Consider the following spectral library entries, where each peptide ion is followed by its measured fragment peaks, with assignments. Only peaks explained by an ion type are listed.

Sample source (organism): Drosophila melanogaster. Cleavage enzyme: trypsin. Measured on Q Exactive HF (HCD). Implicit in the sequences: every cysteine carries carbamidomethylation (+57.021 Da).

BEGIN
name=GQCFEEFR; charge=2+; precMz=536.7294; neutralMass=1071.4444
Peak,mz,rel. int.,Ion
1,84.045,32,imm E-H2O
2,102.056,20,imm E
3,120.081,20,imm F
4,133.043,32,imm C(cam)
5,158.093,16,a2
6,169.061,65,b2-NH3
7,175.119,46,y1
8,186.088,67,b2
9,322.188,63,y2
10,451.232,30,y3
11,580.274,63,y4
12,727.342,77,y5
13,887.373,100,y6
END
ID confidence: firm

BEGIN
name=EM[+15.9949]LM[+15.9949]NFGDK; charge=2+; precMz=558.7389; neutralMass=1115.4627
Peak,mz,rel. int.,Ion
1,84.045,11,imm E-H2O
2,84.082,26,imm K-NH3
3,86.097,100,imm L/I
4,102.055,11,a1
5,120.081,17,imm F
6,129.102,37,y1-H2O
7,130.087,23,y1-NH3
8,147.113,43,y1
9,213.086,18,b2-CH4SO
10,259.074,66,b2-H2O
11,262.140,11,y2
12,319.162,36,y3
13,372.158,29,b3-H2O
14,466.229,20,y4
15,580.273,40,y5
16,663.311,25,y6-CH4SO
17,727.310,33,y6
18,776.389,44,y7-CH4SO
19,840.394,35,y7
END
ID confidence: firm